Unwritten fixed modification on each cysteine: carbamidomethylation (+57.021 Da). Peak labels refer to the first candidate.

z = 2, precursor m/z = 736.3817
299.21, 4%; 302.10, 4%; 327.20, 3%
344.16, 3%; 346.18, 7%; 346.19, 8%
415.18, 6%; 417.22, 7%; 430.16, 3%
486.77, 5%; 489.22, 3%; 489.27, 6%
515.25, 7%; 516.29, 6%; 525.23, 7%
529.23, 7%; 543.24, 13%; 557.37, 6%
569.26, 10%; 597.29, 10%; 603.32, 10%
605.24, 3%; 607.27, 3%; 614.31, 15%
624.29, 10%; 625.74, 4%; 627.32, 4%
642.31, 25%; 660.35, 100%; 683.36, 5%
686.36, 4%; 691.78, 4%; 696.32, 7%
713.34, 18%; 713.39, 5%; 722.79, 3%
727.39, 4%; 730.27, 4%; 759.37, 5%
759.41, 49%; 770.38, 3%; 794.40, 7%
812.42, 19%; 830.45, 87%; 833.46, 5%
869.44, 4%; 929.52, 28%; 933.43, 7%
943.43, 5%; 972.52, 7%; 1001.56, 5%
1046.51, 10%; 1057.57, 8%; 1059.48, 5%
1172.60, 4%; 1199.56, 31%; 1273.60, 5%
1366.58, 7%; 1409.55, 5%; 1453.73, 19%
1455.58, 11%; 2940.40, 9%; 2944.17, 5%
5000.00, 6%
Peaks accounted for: y4 346.18, y5 +A 417.22, y6 +V 516.29, y7 +S 603.32, y8 +G 660.35, y9 +V 759.41, y10 +A 830.45, b5 529.23, b6 +I 642.31, b7 +A 713.34, b8 +V 812.42, b9 +G 869.44, b7-NH3 696.32, b8-H2O 794.40, a6 614.31
Ranked matches:
1. LGDDQIAVGSVAGGGR [high]
Theoretical neutral mass: 1470.7427 Da | Mass error: +4.2 ppm | Matched intensity: 52% | Backbone bonds with an ion: 8 of 15 | Precursor neutral mass: 1470.749 Da

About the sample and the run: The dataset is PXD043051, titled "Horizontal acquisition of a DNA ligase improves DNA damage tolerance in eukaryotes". The sample derives from Adineta vaga. The proteins had been digested by trypsin. Analysis was carried out on timsTOF Pro.